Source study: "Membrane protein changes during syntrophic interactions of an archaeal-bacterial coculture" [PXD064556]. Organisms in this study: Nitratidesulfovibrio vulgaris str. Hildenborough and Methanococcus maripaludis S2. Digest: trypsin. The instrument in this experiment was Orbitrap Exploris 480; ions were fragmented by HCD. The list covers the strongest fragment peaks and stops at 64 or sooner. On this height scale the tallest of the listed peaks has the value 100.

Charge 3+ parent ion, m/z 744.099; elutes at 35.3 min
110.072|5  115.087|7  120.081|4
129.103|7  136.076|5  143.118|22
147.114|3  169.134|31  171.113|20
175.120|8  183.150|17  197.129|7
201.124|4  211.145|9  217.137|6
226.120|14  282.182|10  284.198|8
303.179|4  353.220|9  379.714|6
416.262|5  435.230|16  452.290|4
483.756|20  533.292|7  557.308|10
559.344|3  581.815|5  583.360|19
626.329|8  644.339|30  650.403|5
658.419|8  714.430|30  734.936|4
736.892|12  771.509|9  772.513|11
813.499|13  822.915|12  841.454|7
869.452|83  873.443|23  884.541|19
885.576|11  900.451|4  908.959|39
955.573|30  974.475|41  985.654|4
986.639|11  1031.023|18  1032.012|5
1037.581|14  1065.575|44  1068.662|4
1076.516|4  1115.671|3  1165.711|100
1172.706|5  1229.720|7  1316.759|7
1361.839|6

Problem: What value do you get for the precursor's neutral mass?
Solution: It comes to 2229.275 Da, via (m/z − 1.00728) × 3.

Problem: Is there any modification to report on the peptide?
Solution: None to report.

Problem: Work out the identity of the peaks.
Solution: 1165.711 [y11], 869.452 [b8], 1065.575 [b10], 169.134 [int PV-CO], 714.430 [y6], 955.573 [y9], 644.339 [b6], 143.118 [int VA-CO], 483.756 [b9 2+], 171.113 [int VA], 583.360 [y11 2+], 884.541 [y8], 183.150 [int PI-CO], 435.230 [b8 2+], 1037.581 [a10], 226.120 [int PQ], 813.499 [y7], 557.308 [b5], 282.182 [int PIA], 353.220 [int PIAA], 211.145 [int PI], 175.120 [y1], 626.329 [b6-H2O], 197.129 [int PV], 841.454 [a8], 533.292 [b10 2+], 1361.839 [y13], 581.815 [b11 2+], 416.262 [y3], 1068.662 [y10], 303.179 [y2], 452.290 [int PIAAV], 201.124 [int TV]

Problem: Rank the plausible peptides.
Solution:
1) RTVAESPQPVPIAAVGQLLQR [confident, 99%]